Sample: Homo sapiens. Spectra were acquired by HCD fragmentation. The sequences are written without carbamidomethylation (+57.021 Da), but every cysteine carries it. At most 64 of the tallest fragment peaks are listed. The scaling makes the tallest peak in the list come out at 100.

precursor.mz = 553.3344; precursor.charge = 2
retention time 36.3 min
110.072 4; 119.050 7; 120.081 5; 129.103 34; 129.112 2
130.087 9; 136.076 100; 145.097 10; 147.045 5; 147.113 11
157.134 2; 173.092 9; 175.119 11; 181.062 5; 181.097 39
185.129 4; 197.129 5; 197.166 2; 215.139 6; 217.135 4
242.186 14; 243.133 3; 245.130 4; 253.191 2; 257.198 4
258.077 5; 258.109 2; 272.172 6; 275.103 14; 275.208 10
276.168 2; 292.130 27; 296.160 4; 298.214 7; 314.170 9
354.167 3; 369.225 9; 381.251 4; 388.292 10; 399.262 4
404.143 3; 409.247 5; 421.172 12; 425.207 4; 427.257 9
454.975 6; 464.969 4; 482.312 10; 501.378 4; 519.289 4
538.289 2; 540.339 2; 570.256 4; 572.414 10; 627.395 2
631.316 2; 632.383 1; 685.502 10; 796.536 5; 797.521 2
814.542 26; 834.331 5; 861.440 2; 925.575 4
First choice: YQEIAILKK
Estimated probability: 99%
Other possibilities: n/a
Modifications: none
Molecular formula: C52H88N12O14
Error: -0.0 ppm
Fragment annotation: y1-H2O = 129.103, y1-NH3 = 130.087, imm(Y) = 136.076, y1 = 147.113, IA-CO internal = 157.134, IA internal = 185.129, EI-CO internal = 215.139, LK internal = 242.186, EI internal = 243.133, y2-H2O = 257.198, QE internal = 258.109, b2-NH3 = 275.103, y2 = 275.208, b2 = 292.130, EIA-H2O internal = 296.160, IAI internal = 298.214, EIA internal = 314.170, y3 = 388.292, y7-NH3^2+ = 399.262, b3-NH3 = 404.143, b3 = 421.172, EIAI internal = 427.257, y4 = 501.378, y5 = 572.414, y6 = 685.502, y7-H2O = 796.536, y7-NH3 = 797.521, y7 = 814.542, y8-NH3 = 925.575